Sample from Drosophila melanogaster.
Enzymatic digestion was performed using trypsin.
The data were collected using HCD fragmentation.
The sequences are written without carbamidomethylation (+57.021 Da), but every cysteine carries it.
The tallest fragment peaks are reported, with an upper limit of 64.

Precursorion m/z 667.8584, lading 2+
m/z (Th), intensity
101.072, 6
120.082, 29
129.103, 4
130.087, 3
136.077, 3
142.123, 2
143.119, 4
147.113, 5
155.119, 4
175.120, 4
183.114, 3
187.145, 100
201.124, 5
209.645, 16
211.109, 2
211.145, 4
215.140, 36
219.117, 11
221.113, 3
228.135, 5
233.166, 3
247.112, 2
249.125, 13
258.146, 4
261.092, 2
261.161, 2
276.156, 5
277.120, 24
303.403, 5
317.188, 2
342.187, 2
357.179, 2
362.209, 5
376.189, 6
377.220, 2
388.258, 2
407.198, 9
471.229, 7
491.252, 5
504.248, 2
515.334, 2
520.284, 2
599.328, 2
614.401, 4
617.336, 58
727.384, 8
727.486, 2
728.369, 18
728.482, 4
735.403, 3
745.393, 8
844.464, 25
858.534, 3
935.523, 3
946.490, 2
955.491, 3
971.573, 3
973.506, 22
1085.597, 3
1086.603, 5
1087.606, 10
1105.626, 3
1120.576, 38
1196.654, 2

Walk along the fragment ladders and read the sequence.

The precursor m/z of 667.8584 at charge 2+ translates to a neutral mass of 1333.702 Da.

In the y series, reading runs from the C-terminus and begins at water plus a proton (19.018):
y1 147.113: +128.095 = K
y2 276.156: +129.043 = E
y3 407.198: +131.042 = M
y4 520.284: +113.086 = L/I
y5 617.336: +97.052 = P
y6 745.393: +128.057 = Q
y7 844.464: +99.071 = V
y8 973.506: +129.042 = E
y9 1120.576: +147.070 = F
From: last y ion; to: whole peptide (MH+); difference: 214.13 = perhaps L/I + T (order unknown)

Reading the b ions from the N-terminus, with a proton (1.007) as the start:
b2 215.140: +214.133 = perhaps L/I + T (order unknown)
b3 362.209: +147.069 = F
b4 491.252: +129.043 = E

That gives <214.133>FEVQPLMEK; these steps do not settle the rest. Leu and Ile weigh the same, so both are written L.

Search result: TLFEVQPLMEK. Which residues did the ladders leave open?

The gap of 214.133 is TL, calculated 214.132.
Calculated mass 1333.695 Da; observed 1333.702 Da.

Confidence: confident
Interpreted peaks: 187.145 [a2]; 617.336 [y5]; 1120.576 [y9]; 215.140 [b2]; 120.082 [imm. F]; 844.464 [y7]; 277.120 [internal FE]; 973.506 [y8]; 728.369 [y6-NH3]; 249.125 [internal FE-CO]; 407.198 [y3]; 745.393 [y6]; 727.384 [y6-H2O]; 471.229 [internal PLME]; 101.072 [imm. Q]; 376.189 [internal FEV]; 147.113 [y1]; 276.156 [y2]; 362.209 [b3]; 228.135 [internal VQ]; 491.252 [b4]; 211.145 [internal PL]; 129.103 [y1-H2O]; 258.146 [y2-H2O]; 955.491 [y8-H2O]; 233.166 [internal LF-CO]; 130.087 [y1-NH3]; 504.248 [internal FEVQ]; 599.328 [y5-H2O]; 261.161 [internal LF]; 357.179 [internal EVQ]; 342.187 [internal PLM]; 261.092 [internal ME]; 520.284 [y4]